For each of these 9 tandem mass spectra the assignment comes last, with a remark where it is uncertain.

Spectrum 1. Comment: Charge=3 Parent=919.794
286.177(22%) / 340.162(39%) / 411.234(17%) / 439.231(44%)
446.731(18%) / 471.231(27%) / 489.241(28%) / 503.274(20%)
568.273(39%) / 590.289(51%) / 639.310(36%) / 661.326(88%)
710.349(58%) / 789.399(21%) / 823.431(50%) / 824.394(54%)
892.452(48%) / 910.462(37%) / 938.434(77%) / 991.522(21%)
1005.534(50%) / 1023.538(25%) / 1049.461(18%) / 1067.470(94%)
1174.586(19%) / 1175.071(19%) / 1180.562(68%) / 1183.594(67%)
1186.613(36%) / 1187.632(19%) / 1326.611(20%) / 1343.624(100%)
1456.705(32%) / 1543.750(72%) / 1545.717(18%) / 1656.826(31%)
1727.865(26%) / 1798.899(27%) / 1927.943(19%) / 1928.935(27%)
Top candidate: no confident match

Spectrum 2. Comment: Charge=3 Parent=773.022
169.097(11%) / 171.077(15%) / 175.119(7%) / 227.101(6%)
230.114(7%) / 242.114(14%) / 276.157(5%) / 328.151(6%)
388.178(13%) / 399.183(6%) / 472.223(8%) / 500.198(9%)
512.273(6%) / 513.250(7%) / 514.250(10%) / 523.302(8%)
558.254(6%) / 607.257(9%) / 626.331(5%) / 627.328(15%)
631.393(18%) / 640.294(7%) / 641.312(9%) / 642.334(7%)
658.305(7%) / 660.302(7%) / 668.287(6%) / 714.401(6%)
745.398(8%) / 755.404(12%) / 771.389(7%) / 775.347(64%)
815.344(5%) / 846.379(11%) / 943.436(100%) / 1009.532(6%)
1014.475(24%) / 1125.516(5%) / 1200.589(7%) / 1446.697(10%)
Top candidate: STAPETAIEC[Propionamide]TQAPAPASEDEK
Estimated confidence: unlikely
Not ruled out: none in contention
Explained peaks: {"169.097": "internal AP", "171.077": "b2-H2O", "227.101": "internal PE", "230.114": "internal TQ", "242.114": "b3-H2O", "276.157": "y2", "328.151": "internal PET", "388.178": "y7++", "472.223": "y9++", "500.198": "internal PASED", "512.273": "internal PETAI", "607.257": "y5", "640.294": "b7-H2O", "641.312": "internal PETAIE", "658.305": "b7", "771.389": "b8", "775.347": "y7", "846.379": "y8", "943.436": "y9", "1014.475": "y10", "1125.516": "y11-NH3"}

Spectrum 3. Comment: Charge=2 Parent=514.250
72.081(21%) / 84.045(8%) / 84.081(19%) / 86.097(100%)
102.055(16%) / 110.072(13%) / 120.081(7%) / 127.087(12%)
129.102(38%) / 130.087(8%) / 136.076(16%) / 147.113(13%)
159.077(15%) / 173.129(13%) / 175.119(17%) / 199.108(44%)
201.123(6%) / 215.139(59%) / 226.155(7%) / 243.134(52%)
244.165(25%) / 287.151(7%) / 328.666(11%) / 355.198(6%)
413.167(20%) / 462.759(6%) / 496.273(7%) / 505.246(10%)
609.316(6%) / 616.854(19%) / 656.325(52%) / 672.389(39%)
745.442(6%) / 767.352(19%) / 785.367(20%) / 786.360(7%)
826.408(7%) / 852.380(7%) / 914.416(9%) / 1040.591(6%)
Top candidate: LEEPE[Carbamidomethyl]EPK
Estimated confidence: likely
Not ruled out: none in contention
Explained peaks: {"84.045": "E-H2O immonium", "84.081": "K-NH3 immonium", "86.097": "L/I immonium", "102.055": "E immonium", "129.102": "y1-H2O", "130.087": "y1-NH3", "147.113": "y1", "215.139": "a2", "226.155": "y2-H2O", "243.134": "b2", "244.165": "y2", "328.666": "y5++", "355.198": "y3-H2O", "413.167": "internal EPE[Carbamidomethyl]", "505.246": "p-H2O++", "656.325": "y5", "767.352": "y6-H2O", "785.367": "y6", "914.416": "y7"}

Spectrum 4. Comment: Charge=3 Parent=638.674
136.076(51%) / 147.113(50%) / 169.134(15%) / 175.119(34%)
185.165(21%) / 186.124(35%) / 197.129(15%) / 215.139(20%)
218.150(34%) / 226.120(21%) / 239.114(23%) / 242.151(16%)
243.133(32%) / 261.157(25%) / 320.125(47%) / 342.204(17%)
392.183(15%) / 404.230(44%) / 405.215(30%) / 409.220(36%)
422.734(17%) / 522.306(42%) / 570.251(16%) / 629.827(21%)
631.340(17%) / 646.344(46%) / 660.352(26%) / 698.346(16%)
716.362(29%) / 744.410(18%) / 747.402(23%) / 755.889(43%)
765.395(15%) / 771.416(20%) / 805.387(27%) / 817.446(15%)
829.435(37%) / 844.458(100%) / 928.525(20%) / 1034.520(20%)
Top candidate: AGKFPSLLTH[Carbamidomethyl]NENMVAK
Estimated confidence: unlikely
Not ruled out: none in contention
Explained peaks: {"147.113": "y1", "218.150": "y2", "404.230": "b4", "409.220": "internal LTH[Carbamidomethyl]", "522.306": "internal LLTH[Carbamidomethyl]", "755.889": "y13++", "805.387": "y7"}

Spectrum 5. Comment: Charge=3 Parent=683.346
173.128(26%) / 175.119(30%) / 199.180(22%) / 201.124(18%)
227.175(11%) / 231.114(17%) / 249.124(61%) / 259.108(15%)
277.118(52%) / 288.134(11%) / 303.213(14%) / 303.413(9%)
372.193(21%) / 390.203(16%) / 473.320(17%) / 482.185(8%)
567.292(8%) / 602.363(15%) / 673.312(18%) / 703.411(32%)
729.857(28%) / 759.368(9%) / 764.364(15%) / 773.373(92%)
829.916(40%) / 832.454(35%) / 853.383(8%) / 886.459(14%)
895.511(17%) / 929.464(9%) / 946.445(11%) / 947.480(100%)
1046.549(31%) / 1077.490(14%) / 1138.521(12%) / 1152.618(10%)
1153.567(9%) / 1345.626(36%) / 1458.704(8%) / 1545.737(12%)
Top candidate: EFLLSLD[Dehydrated]DSVDETEAVKR
Estimated confidence: possible
Not ruled out: EFLLSLDD[Dehydrated]SVDETEAVKR (possible)
Too few site-determining ions to place the modification firmly.
Protein: Serrate RNA effector molecule homolog (SRRT, Q9BXP5)
Explained peaks (top candidate): {"173.128": "internal LS-CO", "175.119": "y1", "199.180": "internal LL-CO", "201.124": "internal LS", "227.175": "internal LL", "249.124": "a2", "259.108": "b2-H2O", "277.118": "b2", "303.213": "y2", "372.193": "b3-H2O", "390.203": "b3", "473.320": "y4", "567.292": "y10++", "602.363": "y5", "673.312": "y12++", "729.857": "y13++", "764.364": "y14-H2O++", "773.373": "y14++", "829.916": "y15++", "832.454": "y7", "886.459": "y16++", "929.464": "y8-H2O", "947.480": "y8", "1046.549": "y9", "1345.626": "b12", "1458.704": "y13", "1545.737": "y14"}

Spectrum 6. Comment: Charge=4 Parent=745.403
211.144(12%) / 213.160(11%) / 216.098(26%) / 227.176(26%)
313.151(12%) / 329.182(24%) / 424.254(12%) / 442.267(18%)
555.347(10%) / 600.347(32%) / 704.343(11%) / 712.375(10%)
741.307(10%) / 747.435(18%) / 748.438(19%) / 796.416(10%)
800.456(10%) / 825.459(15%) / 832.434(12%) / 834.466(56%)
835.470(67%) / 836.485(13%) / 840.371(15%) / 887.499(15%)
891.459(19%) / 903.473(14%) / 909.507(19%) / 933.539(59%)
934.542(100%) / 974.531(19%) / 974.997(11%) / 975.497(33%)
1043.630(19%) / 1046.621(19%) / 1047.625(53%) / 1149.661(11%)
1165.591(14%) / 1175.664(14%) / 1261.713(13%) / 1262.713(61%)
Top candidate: no peptide assigned

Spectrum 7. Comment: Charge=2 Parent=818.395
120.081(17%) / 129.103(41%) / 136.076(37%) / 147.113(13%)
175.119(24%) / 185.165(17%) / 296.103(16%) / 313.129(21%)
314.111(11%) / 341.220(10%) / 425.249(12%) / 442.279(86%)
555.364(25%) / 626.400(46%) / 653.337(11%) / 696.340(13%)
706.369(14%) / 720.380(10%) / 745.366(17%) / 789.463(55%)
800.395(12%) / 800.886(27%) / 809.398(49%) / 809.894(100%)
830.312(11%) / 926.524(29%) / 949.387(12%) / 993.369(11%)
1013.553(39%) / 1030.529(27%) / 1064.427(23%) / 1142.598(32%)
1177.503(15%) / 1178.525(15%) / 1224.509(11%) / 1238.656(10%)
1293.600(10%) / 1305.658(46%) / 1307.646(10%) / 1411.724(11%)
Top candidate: QW[Oxidation]YESHYALPLGR
Estimated confidence: possible
Not ruled out: none in contention
Explained peaks: {"136.076": "Y immonium", "175.119": "y1", "313.129": "b2-H2O", "314.111": "b2-NH3", "425.249": "y4-NH3", "442.279": "y4", "555.364": "y5", "626.400": "y6", "653.337": "y11++", "745.366": "y12-H2O++", "789.463": "y7", "809.398": "p-H2O++", "809.894": "p-NH3++", "830.312": "b6-NH3", "926.524": "y8", "993.369": "b7-NH3", "1013.553": "y9", "1142.598": "y10", "1177.503": "b9-NH3", "1305.658": "y11"}

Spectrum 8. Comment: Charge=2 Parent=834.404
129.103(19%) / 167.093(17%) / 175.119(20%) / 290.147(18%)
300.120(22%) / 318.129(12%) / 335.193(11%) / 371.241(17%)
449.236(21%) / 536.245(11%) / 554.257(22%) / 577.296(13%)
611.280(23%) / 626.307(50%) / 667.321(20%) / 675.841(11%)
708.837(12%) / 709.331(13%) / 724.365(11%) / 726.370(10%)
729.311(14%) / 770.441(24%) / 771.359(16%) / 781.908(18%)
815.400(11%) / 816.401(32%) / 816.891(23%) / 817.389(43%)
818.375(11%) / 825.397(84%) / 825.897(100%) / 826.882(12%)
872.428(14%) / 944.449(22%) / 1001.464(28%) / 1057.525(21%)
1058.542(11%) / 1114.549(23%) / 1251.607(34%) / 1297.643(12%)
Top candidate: ESTVHIETH[Carbamidomethyl]QNTSK
Estimated confidence: unlikely
Not ruled out: ESTVH[Carbamidomethyl]IETHQNTSK (unlikely); ESTVHIE[Carbamidomethyl]THQNTSK (unlikely)
Too few site-determining ions to place the modification firmly.
Explained peaks (top candidate): {"129.103": "y1-H2O", "300.120": "b3-H2O", "318.129": "b3", "335.193": "y3", "449.236": "y4", "536.245": "b5-H2O", "554.257": "b5", "577.296": "y5", "626.307": "y10++", "675.841": "y11++", "708.837": "b12-H2O++", "726.370": "y12++", "825.397": "p-H2O++", "825.897": "p-NH3++", "872.428": "y7", "1001.464": "y8", "1114.549": "y9", "1251.607": "y10"}

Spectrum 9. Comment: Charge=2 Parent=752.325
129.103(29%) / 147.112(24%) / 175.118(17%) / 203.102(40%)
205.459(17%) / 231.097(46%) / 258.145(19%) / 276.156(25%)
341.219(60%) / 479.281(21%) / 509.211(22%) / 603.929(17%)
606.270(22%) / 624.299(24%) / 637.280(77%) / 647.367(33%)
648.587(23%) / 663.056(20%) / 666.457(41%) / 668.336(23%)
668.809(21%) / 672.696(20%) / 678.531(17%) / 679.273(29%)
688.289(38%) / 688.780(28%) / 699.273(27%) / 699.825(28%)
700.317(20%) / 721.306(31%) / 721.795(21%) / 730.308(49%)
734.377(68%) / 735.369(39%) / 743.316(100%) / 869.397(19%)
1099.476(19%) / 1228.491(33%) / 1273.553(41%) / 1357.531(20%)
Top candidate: TESSTEGKEQEEK with a sodium ion in place of a proton (+21.982 Da); the site is not settled
Estimated confidence: possible
Not ruled out: none in contention
Explained peaks: {"129.103": "y1-H2O", "147.112": "y1", "203.102": "a2", "231.097": "b2", "258.145": "y2-H2O", "276.156": "y2", "637.280": "y11++", "679.273": "b12++", "743.316": "p-H2O++", "1099.476": "y9", "1228.491": "b11", "1273.553": "y11", "1357.531": "b12"}

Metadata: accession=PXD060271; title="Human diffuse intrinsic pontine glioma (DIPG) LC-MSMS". Derived from Homo sapiens. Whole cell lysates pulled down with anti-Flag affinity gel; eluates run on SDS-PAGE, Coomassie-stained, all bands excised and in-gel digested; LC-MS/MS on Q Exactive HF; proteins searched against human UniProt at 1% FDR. Experimental condition: material: cells; extract: anti-Flag immunoprecipitation. For digestion, trypsin was used. Acquisition details: instrument Q Exactive HF, fragmentation HCD.